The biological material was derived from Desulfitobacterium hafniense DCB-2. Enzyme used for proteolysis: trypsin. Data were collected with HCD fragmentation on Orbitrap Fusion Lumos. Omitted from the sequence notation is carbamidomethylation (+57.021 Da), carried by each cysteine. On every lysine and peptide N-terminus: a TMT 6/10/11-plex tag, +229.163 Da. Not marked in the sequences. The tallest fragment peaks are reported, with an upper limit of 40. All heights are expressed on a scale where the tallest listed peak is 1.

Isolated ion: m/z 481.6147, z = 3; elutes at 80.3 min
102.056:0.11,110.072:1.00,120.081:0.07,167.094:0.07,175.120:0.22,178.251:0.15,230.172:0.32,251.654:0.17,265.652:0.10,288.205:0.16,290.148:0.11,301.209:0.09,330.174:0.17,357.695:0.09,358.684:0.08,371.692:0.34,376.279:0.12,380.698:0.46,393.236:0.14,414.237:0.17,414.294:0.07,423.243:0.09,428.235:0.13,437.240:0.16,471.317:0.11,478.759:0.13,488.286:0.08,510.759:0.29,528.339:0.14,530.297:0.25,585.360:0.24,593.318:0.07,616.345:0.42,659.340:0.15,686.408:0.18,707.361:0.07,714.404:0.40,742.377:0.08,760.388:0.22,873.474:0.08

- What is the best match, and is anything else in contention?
  ALGGGEIGAAELR (confident)

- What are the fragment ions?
  102.056 imm E | 175.120 y1+ | 230.172 tag ion | 288.205 y2+ | 301.209 b1+ | 414.294 b2+ | 471.317 b3+ | 488.286 y4+ | 528.339 b4+ | 585.360 b5+ | 616.345 y6+ | 686.408 a6+ | 714.404 b6+

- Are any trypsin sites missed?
  None were missed.

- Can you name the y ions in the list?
  y1, y2, y4 and y6.